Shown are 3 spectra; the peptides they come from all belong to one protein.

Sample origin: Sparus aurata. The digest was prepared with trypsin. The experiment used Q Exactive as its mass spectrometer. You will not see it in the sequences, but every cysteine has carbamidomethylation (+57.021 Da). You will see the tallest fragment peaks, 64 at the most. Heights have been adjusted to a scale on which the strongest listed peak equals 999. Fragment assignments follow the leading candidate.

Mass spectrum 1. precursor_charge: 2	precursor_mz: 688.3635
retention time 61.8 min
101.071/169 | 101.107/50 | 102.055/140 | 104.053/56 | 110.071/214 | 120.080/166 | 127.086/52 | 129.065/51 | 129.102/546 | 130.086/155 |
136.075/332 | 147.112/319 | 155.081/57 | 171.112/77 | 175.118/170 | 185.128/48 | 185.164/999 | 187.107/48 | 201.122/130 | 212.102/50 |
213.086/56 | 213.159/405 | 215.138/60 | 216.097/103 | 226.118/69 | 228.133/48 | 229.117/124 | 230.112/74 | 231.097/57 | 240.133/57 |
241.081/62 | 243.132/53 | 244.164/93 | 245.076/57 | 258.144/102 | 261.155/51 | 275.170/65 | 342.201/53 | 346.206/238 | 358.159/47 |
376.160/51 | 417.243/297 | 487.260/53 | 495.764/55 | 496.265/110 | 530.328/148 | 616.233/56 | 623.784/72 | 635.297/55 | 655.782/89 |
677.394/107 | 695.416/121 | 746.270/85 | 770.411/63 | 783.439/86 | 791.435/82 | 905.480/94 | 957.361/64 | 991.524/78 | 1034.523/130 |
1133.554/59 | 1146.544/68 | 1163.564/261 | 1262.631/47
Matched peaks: 147.112 is y1 +K, 275.170 is y2 +Q, 346.206 is y3 +A, 417.243 is y4 +A, 530.328 is y5 +L, 677.394 is y6 +F, 791.435 is y7 +N, 905.480 is y8 +N, 1034.523 is y9 +E, 1163.564 is y10 +E, 1262.631 is y11 +V, 213.159 is b2 +IV, 342.201 is b3 +E, 129.102 is y1-H2O, 130.086 is y1-NH3, 258.144 is y2-NH3, 1146.544 is y10-NH3, 185.164 is a2, 185.128 is internal LA, 201.122 is internal VE-CO, 229.117 is internal VE, 358.159 is internal VEE, 376.160 is internal NNF, 101.071 is immonium Q, 101.107 is immonium K, 102.055 is immonium E, 120.080 is immonium F
Call: IVEENNFLAAQK
Assignment confidence: high, 99%

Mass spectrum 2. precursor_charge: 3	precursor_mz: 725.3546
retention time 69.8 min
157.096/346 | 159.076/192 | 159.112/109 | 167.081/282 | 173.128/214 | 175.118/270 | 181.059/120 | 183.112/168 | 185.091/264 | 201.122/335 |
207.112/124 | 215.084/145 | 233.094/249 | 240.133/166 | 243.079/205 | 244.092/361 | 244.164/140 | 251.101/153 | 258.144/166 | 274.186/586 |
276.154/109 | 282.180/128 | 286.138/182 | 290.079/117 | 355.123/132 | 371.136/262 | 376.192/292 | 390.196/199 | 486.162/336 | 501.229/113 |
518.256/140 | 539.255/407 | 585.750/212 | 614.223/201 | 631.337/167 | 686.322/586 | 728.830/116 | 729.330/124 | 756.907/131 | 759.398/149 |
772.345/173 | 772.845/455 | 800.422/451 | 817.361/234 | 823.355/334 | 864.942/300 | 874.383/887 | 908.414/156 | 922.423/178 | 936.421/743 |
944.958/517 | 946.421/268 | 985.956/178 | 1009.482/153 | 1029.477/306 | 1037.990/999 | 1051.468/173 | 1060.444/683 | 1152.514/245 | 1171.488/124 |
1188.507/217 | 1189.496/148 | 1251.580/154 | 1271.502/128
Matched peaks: 276.154 is y2 +EK, 390.196 is y3 +N, 518.256 is y4 +Q, 631.337 is y5 +L, 759.398 is y6 +Q, 756.907 is y12²⁺, 800.422 is y13²⁺ +S, 864.942 is y14²⁺ +E, 944.958 is y15²⁺ +C, 1009.482 is y16²⁺ +E, 1037.990 is y17²⁺ +G, 157.096 is b2 +VG, 286.138 is b3 +E, 501.229 is y4-NH3, 1029.477 is y17-NH3²⁺, 258.144 is a3
Call: VGECESNIRELQQLQNEK
Assignment confidence: high, 99%

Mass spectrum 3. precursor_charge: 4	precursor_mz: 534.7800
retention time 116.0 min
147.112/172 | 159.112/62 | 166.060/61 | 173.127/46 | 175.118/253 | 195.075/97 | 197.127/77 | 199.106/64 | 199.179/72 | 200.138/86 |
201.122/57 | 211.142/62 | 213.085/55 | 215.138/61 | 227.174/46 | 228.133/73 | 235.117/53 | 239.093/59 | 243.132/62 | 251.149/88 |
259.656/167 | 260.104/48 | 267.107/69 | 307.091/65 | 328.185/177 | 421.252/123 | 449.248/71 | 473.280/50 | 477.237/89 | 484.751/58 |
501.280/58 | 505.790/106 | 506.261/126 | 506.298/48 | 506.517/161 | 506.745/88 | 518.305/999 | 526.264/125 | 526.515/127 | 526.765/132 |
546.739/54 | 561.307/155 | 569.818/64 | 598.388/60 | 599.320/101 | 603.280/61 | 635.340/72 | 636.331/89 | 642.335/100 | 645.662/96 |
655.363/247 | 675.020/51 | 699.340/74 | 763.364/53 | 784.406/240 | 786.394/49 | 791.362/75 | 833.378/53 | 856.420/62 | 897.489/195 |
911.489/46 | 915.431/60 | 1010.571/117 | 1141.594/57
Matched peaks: 175.118 is y1 +R, 421.252 is y3 +FV, 518.305 is y4 +P, 259.656 is y4²⁺, 655.363 is y5 +H, 328.185 is y5²⁺, 784.406 is y6 +E, 897.489 is y7 +L, 449.248 is y7²⁺, 1010.571 is y8 +L, 505.790 is y8²⁺, 569.818 is y9²⁺ +Q, 635.340 is y10²⁺ +M, 599.320 is y15³⁺, 642.335 is y16³⁺ +E, 501.280 is y4-NH3, 561.307 is y9-NH3²⁺, 195.075 is b2-NH3, 199.106 is internal PT, 199.179 is internal LL-CO, 215.138 is internal LE-CO, 227.174 is internal LL, 235.117 is internal HP, 243.132 is internal LE, 260.104 is internal MQ, 267.107 is internal EH
Call: NPETRPTAMQLLEHPFVR
Assignment confidence: high, 99%

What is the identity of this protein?
non-specific serine/threonine protein kinase (STK10, A0A671X4Z8).

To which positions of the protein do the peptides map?
NPETRPTAMQLLEHPFVR (279-296), IVEENNFLAAQK (763-774), VGECESNIRELQQLQNEK (941-958).

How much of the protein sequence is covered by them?
That is 48 of 1039 residues, so 5%.